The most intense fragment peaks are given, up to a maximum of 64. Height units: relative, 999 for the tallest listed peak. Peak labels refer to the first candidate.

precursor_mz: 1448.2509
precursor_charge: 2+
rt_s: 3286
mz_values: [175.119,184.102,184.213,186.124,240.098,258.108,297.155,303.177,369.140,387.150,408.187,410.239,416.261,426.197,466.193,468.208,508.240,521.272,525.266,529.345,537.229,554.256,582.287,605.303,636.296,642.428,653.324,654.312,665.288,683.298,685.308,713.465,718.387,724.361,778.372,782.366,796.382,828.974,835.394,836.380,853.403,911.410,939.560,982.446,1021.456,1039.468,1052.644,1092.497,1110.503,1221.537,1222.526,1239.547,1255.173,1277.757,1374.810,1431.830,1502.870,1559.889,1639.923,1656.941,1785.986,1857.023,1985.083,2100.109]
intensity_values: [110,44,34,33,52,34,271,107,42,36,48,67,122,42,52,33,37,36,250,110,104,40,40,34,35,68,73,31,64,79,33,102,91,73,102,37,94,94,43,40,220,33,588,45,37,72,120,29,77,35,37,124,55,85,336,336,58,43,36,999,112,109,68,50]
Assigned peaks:
mz,ion
175.12,y1 +R
303.18,y2 +Q
416.26,y3 +L
529.35,y4 +L
642.43,y5 +L
713.47,y6 +A
939.56,y8 +PE
1052.64,y9 +L
1277.76,y11 +PQ
1374.81,y12 +P
1431.83,y13 +G
1502.87,y14 +A
1559.89,y15 +G
1656.94,y16 +P
828.97,y16^2+
1785.99,y17 +E
1857.02,y18 +A
1985.08,y20 +GA
2100.11,y21 +N(+0.98)
1255.17,y25^2+
258.11,b2 +EQ
387.15,b3 +E
683.30,b6 +PAQ
796.38,b7 +L
911.41,b8 +N(+0.98)
1039.47,b10 +GA
1110.50,b11 +A
1239.55,b12 +E
1639.92,y16-NH3
240.10,b2-H2O
369.14,b3-H2O
466.19,b4-H2O
537.23,b5-H2O
665.29,b6-H2O
778.37,b7-H2O
1021.46,b10-H2O
1092.50,b11-H2O
1221.54,b12-H2O
1222.53,b12-NH3
297.16,int(PAQ)
410.24,int(PAQL)
426.20,int(QEPA)
525.27,int(PAQLN(+0.98))
582.29,int(PAQLN(+0.98)G)
Best match: EQEPAQLN(+0.98)GAAEPGAGPPQLPEALLLQR
Posterior probability: 99%
Mods: deamidation on N8
Formula: C126H203N35O43
From protein: Alpha-1-syntrophin (SNTA1, Q13424)
Protein positions: 58-85
Organism: Homo sapiens
Observed mass: 2894.487 Da
Order taken from the database: E1-Q2, P4-Q6, G9-A10, P18-Q19, P21-E22

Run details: The biological material was derived from Homo sapiens. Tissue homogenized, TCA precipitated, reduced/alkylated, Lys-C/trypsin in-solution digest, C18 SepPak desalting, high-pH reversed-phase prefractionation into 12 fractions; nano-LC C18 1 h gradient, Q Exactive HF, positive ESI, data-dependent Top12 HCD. Sample conditions: material: right atrium biopsy; clinical group: mitral valve regurgitation; fraction: 11. The digestion used trypsin. Fragmented using HCD.